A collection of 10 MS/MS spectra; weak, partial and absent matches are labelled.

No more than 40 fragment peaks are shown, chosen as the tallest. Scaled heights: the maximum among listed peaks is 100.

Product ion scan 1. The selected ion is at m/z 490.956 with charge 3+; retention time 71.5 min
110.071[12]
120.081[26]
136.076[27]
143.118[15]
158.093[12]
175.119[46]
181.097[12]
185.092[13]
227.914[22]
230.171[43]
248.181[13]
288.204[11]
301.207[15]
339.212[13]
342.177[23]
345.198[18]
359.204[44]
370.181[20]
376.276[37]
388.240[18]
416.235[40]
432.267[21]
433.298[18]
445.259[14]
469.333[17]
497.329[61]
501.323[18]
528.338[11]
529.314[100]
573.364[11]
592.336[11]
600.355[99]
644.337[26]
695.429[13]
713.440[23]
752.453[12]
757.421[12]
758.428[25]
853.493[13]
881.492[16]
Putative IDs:
  [TMT6plex]-DAIAILDGIPSR as its M+1 isotope (prob. 0.99)
Assignments:
ion	m/z
b(3)	529.31
b(4)	600.36
y(1)	175.12
y(3)	359.20
intact tag	230.17
b(2)	416.24
y(6)	644.34
y(7) isotope	758.43
b(5)	713.44
y(3)-NH3	342.18
b(1)	345.20
a(2)	388.24
a(3)	501.32
b(5)-H2O	695.43
int. PS	185.09
y(1)-NH3	158.09
y(7)	757.42

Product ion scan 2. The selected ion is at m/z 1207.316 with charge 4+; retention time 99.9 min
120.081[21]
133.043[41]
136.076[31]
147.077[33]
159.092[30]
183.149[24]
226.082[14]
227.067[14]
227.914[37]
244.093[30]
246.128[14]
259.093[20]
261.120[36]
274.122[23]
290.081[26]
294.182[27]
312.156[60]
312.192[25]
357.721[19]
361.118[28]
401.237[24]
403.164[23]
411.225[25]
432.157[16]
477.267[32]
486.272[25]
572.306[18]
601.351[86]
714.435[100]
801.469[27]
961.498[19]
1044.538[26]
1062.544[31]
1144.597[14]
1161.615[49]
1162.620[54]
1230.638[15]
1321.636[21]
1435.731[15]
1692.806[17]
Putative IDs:
  [TMT6plex]-NTGVISC[Carbamidomethyl]TVC[Carbamidomethyl]LEEFQTPITYLSEPVDVYSDWIDAC[Carbamidomethyl]EAANQ as its M+2 isotope (prob. 0.90)
Assignments:
ion	m/z
b(5)	714.44
b(4)	601.35
int. PVD	312.16
b(9) isotope	1162.62
b(9)	1161.62
C(cam) immonium	133.04
y(2)	261.12
y(1)	147.08
Y immonium	136.08
b(8)	1062.54
y(2)-NH3	244.09
W immonium	159.09
int. AC[Carbamidomethyl]E	361.12
b(6)	801.47
int. TPI-H2O	294.18
b(8)-H2O	1044.54
int. C[Carbamidomethyl]E	290.08
int. TPI	312.19
int. PVDV	411.23
int. C[Carbamidomethyl]LE	403.16
int. C[Carbamidomethyl]L	274.12
F immonium	120.08
b(10)	1321.64
int. EE	259.09
b(7)	961.50
b(13)	1692.81
int. AC[Carbamidomethyl]EA	432.16
b(9)-NH3	1144.60
int. C[Carbamidomethyl]L-CO	246.13

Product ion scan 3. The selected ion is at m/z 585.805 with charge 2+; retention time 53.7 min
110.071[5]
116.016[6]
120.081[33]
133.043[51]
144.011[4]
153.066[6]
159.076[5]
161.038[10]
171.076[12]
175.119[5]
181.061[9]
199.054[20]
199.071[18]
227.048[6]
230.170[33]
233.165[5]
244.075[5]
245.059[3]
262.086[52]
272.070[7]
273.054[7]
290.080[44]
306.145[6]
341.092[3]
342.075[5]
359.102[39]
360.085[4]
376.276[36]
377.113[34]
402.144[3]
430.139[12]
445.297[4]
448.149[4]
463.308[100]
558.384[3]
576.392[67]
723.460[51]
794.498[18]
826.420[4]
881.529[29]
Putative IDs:
  C[Carbamidomethyl]ESAFLSK[TMT6plex] (prob. 0.99)
Assignments:
ion	m/z
y(2)	463.31
y(3)	576.39
a(2)	262.09
y(4)	723.46
a(1)	133.04
b(2)	290.08
b(3)-H2O	359.10
y(1)	376.28
b(3)	377.11
intact tag	230.17
F immonium	120.08
y(6)	881.53
y(5)	794.50
b(4)-H2O	430.14
b(2)-H2O	272.07
int. SAF	306.15
int. SA	159.08
b(4)	448.15
y(2)-H2O	445.30
y(3)-H2O	558.38

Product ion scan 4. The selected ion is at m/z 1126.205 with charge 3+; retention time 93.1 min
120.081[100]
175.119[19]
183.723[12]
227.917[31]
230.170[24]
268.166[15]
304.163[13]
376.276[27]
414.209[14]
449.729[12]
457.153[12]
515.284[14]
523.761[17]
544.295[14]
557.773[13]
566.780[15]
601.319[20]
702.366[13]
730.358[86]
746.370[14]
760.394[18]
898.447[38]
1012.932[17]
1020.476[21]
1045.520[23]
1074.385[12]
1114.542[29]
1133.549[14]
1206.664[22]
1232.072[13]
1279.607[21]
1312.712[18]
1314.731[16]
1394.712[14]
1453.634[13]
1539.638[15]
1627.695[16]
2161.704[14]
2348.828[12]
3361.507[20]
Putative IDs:
  [TMT6plex]-GEGQEPAFSFLATLASSSSEEMESQLQER as its M+2 isotope (prob. 0.90)
Assignments:
ion	m/z
F immonium	120.08
b(5)	730.36
b(7)	898.45
b(9)-H2O	1114.54
intact tag	230.17
b(8)	1045.52
y(8)	1020.48
b(10)	1279.61
b(4)	601.32
y(1)	175.12
y(6)	760.39
y(13)	1539.64
y(3)-H2O	414.21
a(5)	702.37
y(2)	304.16

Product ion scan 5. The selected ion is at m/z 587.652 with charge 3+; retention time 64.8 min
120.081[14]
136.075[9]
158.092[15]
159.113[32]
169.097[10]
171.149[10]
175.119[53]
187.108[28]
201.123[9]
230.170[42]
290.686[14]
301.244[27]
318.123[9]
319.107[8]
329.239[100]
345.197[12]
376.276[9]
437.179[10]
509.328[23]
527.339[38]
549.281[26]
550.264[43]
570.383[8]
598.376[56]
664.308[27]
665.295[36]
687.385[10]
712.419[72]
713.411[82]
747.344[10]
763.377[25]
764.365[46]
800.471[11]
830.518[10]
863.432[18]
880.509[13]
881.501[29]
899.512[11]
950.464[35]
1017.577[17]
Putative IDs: unidentified

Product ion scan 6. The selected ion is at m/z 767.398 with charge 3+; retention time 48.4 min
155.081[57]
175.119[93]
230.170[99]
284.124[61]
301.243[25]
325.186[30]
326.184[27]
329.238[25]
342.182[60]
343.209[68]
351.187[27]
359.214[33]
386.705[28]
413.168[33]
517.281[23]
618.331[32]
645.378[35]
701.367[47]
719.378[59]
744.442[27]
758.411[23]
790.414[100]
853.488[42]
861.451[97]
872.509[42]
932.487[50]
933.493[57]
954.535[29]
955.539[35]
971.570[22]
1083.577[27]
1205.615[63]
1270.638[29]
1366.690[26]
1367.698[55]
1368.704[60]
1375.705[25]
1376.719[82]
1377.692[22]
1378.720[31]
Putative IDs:
  [TMT6plex]-EASTTAAAPGEETSPVQVPAR as its M+2 isotope (prob. 0.99)
Assignments:
ion	m/z
b(6)	790.41
intact tag	230.17
b(7)	861.45
y(1)	175.12
y(3)	343.21
int. PGE	284.12
y(13) 2nd isotope	1368.70
b(5)	719.38
int. PG	155.08
b(8) isotope	933.49
y(13) isotope	1367.70
b(8)	932.49
b(5)-H2O	701.37
y(8)	853.49
y(9) isotope	955.54
b(1)	359.21
int. PGEE	413.17
b(4)	618.33
int. PVQ	325.19
y(9)	954.54
y(3)-NH3	326.18
y(10)	1083.58
y(13)	1366.69
b(3)	517.28

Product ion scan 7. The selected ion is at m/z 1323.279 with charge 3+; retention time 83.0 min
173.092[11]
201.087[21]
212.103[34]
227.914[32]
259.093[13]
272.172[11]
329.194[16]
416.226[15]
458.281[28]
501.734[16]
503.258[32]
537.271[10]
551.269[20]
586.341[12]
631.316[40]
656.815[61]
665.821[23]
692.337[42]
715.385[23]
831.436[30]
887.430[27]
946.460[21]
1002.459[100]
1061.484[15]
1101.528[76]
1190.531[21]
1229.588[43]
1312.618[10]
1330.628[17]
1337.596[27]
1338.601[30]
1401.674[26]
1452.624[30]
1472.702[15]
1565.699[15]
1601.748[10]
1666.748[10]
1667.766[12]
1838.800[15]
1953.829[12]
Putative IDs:
  [TMT6plex]-LDQEGDDVQTAAEEVLADGDTLDFEDDTVQSSGPR as its M+1 isotope (prob. 0.99)
Assignments:
ion	m/z
b(7)	1002.46
b(8)	1101.53
b(9)	1229.59
y(6)	631.32
y(5)	503.26
y(12) isotope	1338.60
y(13)	1452.62
y(8)	831.44
b(2)	458.28
b(6)	887.43
y(12)	1337.60
b(11)	1401.67
b(4)	715.39
int. AE	201.09
y(11)	1190.53
y(9)	946.46
b(10)	1330.63
y(3)	329.19
y(4)	416.23
y(14)	1565.70
y(17)	1838.80
b(12)	1472.70
y(10)	1061.48
int. EE	259.09
b(3)	586.34
y(18)	1953.83
y(2)	272.17
int. TA	173.09
b(10)-H2O	1312.62
y(15)	1666.75
b(13)	1601.75

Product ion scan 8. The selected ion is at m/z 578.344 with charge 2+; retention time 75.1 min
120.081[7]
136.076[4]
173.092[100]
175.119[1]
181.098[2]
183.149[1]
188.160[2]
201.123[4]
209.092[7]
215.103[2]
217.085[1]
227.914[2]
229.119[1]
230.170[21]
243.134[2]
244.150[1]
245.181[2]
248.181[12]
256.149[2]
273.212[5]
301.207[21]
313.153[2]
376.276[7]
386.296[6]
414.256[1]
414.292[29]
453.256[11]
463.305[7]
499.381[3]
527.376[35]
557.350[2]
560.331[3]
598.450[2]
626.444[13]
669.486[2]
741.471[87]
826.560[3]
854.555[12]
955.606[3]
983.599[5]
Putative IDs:
  [TMT6plex]-AILVDLEPG (prob. 0.99)
Assignments:
ion	m/z
y(2)	173.09
b(5)	741.47
b(3)	527.38
b(2)	414.29
intact tag	230.17
b(1)	301.21
b(4)	626.44
b(6)	854.56
a(2)	386.30
b(7)	983.60
a(1)	273.21
int. DL-CO	201.12
a(3)	499.38
a(6)	826.56
a(7)	955.61
int. VD	215.10
a(4)	598.45
int. LE	243.13
int. DL	229.12

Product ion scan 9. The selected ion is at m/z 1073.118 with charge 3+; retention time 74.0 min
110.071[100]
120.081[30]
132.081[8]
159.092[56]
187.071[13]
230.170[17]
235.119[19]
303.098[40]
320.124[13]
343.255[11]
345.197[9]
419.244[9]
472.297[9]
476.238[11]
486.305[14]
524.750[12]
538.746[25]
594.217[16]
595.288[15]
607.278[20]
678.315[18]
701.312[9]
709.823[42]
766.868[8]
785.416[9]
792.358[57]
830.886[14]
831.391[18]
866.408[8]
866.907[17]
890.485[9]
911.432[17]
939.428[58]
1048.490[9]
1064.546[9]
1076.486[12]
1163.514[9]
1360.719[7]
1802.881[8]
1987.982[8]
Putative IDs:
  [TMT6plex]-DMMANFHLNDLEAPHEDDAEGEGEWD as its M+1 isotope (prob. 0.90)
Assignments:
ion	m/z
H immonium	110.07
b(6)	939.43
b(5)	792.36
W immonium	159.09
b(10)++	709.82
F immonium	120.08
b(7)++	538.75
b(3)	607.28
int. PH	235.12
b(12)++ isotope	831.39
b(4)	678.32
b(13)++ isotope	866.91
intact tag	230.17
a(6)	911.43
int. PHEDD	594.22
b(8)++	595.29
b(12)++	830.89
y(2)	320.12
int. DA	187.07
b(7)	1076.49
b(2)	476.24
a(7)	1048.49
b(10)-NH3++	701.31
b(1)	345.20
b(13)++	866.41

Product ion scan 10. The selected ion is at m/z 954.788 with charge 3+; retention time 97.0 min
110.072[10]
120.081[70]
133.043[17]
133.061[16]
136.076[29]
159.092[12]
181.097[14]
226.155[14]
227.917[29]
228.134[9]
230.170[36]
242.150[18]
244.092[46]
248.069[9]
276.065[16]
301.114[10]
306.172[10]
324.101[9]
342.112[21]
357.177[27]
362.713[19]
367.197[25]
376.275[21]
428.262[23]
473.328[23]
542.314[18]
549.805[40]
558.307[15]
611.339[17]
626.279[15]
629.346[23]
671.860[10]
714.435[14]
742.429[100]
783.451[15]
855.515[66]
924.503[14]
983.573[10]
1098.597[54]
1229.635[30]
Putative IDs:
  [TMT6plex]-SPQSLLQDM[Oxidation]LATGGFLQGDEADC[Carbamidomethyl]Y as its M+1 isotope (prob. 0.90)
Assignments:
ion	m/z
b(5)	742.43
F immonium	120.08
b(6)	855.52
b(8)	1098.60
int. QD	244.09
intact tag	230.17
Y immonium	136.08
int. LQD	357.18
b(4)	629.35
y(2)	342.11
b(3)	542.31
int. LQ	242.15
C(cam) immonium	133.04
b(4)-H2O	611.34
int. DC[Carbamidomethyl]	276.07
a(5)	714.44
b(7)	983.57
int. QGD	301.11
int. DC[Carbamidomethyl]-CO	248.07
y(2)-H2O	324.10

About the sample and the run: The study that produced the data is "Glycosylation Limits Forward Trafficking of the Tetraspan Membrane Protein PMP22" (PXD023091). The sample is from Homo sapiens. Proteins were cut into peptides with trypsin. Which fragmentation method? HCD.